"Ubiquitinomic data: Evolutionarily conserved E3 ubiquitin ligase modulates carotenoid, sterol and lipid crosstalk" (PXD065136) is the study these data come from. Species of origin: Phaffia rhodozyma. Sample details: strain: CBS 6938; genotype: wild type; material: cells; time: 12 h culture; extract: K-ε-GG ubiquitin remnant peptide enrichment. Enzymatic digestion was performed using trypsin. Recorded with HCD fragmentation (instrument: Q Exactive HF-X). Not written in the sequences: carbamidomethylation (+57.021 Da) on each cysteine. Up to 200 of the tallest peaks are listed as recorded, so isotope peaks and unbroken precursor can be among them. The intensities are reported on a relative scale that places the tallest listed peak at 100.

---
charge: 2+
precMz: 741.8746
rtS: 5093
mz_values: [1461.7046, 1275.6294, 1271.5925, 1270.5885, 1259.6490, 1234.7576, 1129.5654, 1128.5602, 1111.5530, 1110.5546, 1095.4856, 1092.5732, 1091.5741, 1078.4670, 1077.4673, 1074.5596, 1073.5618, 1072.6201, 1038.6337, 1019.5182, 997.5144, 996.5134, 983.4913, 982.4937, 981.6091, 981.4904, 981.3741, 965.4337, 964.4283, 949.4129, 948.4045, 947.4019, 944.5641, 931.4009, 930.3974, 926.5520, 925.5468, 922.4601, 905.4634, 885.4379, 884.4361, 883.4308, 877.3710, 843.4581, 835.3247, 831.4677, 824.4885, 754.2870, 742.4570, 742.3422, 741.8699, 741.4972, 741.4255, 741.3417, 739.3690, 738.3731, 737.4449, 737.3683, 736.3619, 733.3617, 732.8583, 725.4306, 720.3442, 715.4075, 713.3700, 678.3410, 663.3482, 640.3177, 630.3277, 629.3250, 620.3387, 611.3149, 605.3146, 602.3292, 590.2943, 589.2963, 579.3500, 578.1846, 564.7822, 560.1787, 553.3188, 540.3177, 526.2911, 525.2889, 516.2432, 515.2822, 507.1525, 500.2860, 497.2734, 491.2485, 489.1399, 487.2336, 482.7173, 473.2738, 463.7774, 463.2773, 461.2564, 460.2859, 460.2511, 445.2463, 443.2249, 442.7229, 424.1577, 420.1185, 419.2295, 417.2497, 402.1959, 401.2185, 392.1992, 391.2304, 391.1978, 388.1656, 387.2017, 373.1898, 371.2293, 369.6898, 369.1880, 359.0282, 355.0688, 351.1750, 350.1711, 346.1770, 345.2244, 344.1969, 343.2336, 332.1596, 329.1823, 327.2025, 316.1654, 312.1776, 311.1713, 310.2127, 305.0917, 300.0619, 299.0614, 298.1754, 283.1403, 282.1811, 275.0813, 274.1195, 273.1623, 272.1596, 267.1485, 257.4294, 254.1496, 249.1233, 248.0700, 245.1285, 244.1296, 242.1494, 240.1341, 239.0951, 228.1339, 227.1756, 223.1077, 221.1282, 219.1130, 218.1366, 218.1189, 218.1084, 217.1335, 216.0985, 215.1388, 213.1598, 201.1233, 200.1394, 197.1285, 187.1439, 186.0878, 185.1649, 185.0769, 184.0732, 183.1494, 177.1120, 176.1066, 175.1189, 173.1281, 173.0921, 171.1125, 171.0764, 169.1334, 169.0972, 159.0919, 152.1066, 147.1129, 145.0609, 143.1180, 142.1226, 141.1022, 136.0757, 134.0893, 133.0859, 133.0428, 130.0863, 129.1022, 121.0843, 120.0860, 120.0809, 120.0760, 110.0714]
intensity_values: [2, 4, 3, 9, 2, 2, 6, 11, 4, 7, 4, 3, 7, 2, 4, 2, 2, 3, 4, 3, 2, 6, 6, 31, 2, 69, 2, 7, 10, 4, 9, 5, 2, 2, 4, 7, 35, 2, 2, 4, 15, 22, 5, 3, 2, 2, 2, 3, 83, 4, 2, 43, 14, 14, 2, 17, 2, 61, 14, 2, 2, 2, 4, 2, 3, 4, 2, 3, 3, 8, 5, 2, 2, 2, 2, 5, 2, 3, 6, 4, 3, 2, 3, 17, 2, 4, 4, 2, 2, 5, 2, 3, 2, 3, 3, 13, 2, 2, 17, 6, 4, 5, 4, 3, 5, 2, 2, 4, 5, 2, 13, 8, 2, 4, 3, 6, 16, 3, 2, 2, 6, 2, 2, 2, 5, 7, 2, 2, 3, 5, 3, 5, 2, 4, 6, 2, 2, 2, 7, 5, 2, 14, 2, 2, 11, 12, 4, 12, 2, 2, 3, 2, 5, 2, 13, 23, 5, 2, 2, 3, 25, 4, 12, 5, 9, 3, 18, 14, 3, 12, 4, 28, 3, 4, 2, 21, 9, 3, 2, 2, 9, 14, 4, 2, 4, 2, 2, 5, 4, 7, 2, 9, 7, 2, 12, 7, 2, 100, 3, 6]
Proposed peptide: VICNLFFEPSTR
Conf.: 0.99
Other candidates: -
Monoisotopic mass: 1481.7337 Da
Intensity explained: 19%
Bond coverage: 8 of 11
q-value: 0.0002
Protein match: Ammonium-dependent carbamoyl phosphate synthetase (A0A0F7SR08)
Residues: 2076-2087
Protein's organism: Phaffia rhodozyma
Labelled peaks: 120.0809 [immonium F]; 121.0843 [immonium F M+1]; 133.0428 [immonium C(cam)]; 175.1189 [y1]; 185.1649 [a2]; 213.1598 [b2]; 373.1898 [b3]; 388.1656 [int(ICN)]; 460.2511 [y4]; 461.2564 [y4 M+1]; 487.2336 [b4]; 589.2963 [y5]; 590.2943 [y5 M+1]; 736.3619 [y6]; 741.8699 [precursor++]; 883.4308 [y7]; 884.4361 [y7 M+1]; 885.4379 [y7 M+2]; 996.5134 [y8]; 997.5144 [y8 M+1]; 1110.5546 [y9]; 1111.5530 [y9 M+1]; 1270.5885 [y10]; 1271.5925 [y10 M+1]